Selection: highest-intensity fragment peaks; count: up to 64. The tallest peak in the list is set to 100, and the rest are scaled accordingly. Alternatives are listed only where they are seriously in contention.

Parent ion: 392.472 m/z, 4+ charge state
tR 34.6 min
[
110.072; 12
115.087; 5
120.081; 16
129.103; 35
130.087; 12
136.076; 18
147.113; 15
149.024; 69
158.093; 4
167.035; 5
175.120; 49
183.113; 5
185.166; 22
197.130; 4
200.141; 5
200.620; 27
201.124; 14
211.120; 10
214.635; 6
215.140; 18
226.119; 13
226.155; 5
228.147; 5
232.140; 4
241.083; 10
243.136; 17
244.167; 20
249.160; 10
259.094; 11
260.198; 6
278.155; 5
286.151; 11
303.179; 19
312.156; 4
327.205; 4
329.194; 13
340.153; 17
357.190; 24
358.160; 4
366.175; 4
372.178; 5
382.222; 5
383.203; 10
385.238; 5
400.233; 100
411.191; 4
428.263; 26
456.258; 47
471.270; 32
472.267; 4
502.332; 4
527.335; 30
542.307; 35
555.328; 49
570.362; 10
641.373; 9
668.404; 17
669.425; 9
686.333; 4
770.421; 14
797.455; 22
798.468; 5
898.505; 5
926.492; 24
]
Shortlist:
  AREVVIEEVAAPQR (0.99)
Matched intensity: 66%; Backbone bonds with an ion: 11 of 13; Organism: Homo sapiens; Neutral mass: 1565.859 Da
Labelled peaks:
- y1-NH3, 158.093
- y1, 175.120
- y3^2+, 200.620
- y3^2+ 13C, 201.124
- b2-NH3, 211.120
- int. IE-CO, 215.140
- int. PQ, 226.119
- b2, 228.147
- int. EE-H2O, 241.083
- int. IE, 243.136
- int. EE, 259.094
- y2-NH3, 286.151
- y2, 303.179
- a3, 329.194
- int. EEV-H2O, 340.153
- b3, 357.190
- int. EEV, 358.160
- int. IEE, 372.178
- y3-H2O, 382.222
- y3-NH3, 383.203
- y3, 400.233
- a4, 428.263
- b4, 456.258
- y4, 471.270
- a5, 527.335
- y5, 542.307
- b5, 555.328
- y6, 641.373
- y7, 770.421
- b7, 797.455
- a8, 898.505
- b8, 926.492

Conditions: The biological material was derived from Homo sapiens. The sample was digested using trypsin. Fragmentation: HCD.